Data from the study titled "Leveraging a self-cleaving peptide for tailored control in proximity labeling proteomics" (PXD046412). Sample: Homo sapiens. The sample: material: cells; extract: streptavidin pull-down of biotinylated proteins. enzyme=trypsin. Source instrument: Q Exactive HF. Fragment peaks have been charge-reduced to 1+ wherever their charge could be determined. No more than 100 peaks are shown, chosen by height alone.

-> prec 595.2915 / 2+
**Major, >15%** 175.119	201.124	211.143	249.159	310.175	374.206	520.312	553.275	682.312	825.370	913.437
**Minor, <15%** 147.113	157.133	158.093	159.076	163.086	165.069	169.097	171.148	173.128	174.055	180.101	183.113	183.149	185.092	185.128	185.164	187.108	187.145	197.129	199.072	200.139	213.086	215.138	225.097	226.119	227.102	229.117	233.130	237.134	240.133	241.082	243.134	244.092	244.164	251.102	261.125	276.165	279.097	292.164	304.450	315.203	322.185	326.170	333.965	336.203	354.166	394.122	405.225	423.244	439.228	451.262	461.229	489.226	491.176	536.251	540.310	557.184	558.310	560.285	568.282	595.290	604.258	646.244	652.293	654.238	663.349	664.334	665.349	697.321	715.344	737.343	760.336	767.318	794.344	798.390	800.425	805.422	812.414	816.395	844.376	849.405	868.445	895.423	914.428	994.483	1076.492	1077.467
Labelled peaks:
147.113	y1
310.175	y2
520.312	y4
798.390	y6
913.437	y7
1076.492	y8
767.318	b6
292.164	y2-18
895.423	y7-18
249.159	a2
595.290	p(2+)
326.170	internal DPL
374.206	internal PLY
394.122	internal DYD
491.176	internal DYDP
557.184	internal YDYD
Matches:
  IYDYDPLYK (99%)
Modified residues: none; Elemental formula: C58H80N10O17; Calculated monoisotopic mass: 1188.5703 Da; Explained intensity: 41%; Backbone bonds with an ion: 7 of 8; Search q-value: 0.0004; Neutral mass: 1188.568 Da; Order not shown by the fragments: Y4-D5